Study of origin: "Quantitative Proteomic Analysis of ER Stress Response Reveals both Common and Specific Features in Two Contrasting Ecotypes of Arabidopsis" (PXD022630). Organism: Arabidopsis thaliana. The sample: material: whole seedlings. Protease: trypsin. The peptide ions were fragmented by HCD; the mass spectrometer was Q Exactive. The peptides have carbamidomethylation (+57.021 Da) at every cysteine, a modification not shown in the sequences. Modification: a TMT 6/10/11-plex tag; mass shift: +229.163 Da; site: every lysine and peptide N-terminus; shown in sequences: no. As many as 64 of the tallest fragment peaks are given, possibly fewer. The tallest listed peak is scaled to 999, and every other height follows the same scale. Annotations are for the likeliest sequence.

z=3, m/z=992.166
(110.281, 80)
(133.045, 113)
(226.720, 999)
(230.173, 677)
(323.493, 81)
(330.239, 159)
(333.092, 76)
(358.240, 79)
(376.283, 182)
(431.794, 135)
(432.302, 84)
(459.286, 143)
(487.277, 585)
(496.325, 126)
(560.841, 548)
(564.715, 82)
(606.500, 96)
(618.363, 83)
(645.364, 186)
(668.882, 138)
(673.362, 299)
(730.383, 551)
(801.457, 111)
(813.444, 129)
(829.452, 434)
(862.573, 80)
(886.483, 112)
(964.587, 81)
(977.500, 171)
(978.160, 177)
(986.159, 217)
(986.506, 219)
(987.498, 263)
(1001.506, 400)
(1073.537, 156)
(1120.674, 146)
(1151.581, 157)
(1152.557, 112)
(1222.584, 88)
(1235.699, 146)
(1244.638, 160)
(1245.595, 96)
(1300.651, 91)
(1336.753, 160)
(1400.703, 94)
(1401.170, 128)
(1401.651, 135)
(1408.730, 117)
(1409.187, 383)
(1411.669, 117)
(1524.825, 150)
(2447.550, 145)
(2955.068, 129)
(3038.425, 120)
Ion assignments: 376.28 -> y1 +K; 862.57 -> y3 +KE; 431.79 -> y3 2+; 496.33 -> y4 2+ +E; 1120.67 -> y5 +E; 560.84 -> y5 2+; 1235.70 -> y6 +D; 618.36 -> y6 2+; 1336.75 -> y7 +T; 668.88 -> y7 2+; 1524.83 -> y9 +GM; 813.44 -> y10 2+ +T; 987.50 -> y13 2+ +CST; 1073.54 -> y15 2+ +GD; 1151.58 -> y17 2+ +GV; 1244.64 -> y18 2+ +W; 358.24 -> b2 +GA; 487.28 -> b3 +E; 673.36 -> b4 +W; 730.38 -> b5 +G; 829.45 -> b6 +V; 886.48 -> b7 +G; 1001.51 -> b8 +D; 1300.65 -> y19-NH3 2+; 330.24 -> a2; 459.29 -> a3; 645.36 -> a4; 801.46 -> a6; 986.16 -> precursor-H2O 3+; 986.51 -> precursor-NH3 3+; 333.09 -> int GDC; 133.05 -> imm(C(cam)); 230.17 -> tag ion; 432.30 -> y3 2+ isotope
ID: GAEWGVGDCSTTGMTDEEKEK
Match confidence: 99%
Also possible: none close
PTMs: only the fixed ones; Precursor neutral mass: 2973.476 Da; Stretches of unproven order: G1-A2, C9-T11, G13-M14, K19-E20